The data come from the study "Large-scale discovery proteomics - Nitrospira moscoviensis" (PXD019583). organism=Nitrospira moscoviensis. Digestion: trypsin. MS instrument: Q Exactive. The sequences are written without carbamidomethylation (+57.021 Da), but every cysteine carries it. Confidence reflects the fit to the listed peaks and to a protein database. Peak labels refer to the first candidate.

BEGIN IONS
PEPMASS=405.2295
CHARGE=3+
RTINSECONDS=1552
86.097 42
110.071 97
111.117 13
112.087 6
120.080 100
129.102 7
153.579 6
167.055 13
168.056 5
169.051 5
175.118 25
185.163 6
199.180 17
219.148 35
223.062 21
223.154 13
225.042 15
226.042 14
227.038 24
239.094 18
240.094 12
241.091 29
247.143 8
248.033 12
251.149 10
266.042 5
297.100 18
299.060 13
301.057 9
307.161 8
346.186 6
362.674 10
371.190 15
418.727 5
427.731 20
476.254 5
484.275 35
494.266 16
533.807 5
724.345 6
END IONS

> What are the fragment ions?
175.118 [y1] | 371.190 [y6 2+] | 427.731 [y7 2+] | 484.275 [y8 2+] | 533.807 [y9 2+] | 247.143 [b2] | 724.345 [y6-NH3] | 362.674 [y6-NH3 2+] | 418.727 [y7-H2O 2+] | 219.148 [a2] | 86.097 [immonium L/I] | 110.071 [immonium H] | 112.087 [immonium R-NH3] | 120.080 [immonium F]

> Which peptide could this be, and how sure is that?
FVILGHSERR
Est. probability: 99%